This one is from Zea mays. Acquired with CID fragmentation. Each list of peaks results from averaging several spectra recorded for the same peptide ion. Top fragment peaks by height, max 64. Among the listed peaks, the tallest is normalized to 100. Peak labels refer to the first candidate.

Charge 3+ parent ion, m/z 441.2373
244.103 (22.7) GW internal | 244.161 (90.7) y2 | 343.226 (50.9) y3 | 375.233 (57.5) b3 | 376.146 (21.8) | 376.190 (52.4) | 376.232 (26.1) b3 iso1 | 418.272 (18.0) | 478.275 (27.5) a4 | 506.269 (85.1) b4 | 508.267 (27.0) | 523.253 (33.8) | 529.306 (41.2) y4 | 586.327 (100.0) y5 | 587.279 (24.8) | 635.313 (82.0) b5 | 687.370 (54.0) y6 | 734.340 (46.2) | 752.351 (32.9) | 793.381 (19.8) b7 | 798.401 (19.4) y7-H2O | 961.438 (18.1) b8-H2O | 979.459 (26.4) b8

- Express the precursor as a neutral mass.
  That works out to 1320.690 Da: (m/z − 1.00728) × 3.

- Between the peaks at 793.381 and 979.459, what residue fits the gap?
  The match is tryptophan (W): gap 186.078, residue mass 186.079.

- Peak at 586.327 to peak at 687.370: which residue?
  Gap: 101.043 | Match: threonine (T) | Residue mass: 101.048

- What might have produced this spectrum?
  - KFVMETGWVPK: 99%

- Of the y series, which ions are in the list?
  y2, y3, y4, y5 and y6.

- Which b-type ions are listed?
  b3, b4, b5, b7 and b8.

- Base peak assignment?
  m/z 586.327 is due to y5, that is, the last 5 residues (GWVPK), charge 1+.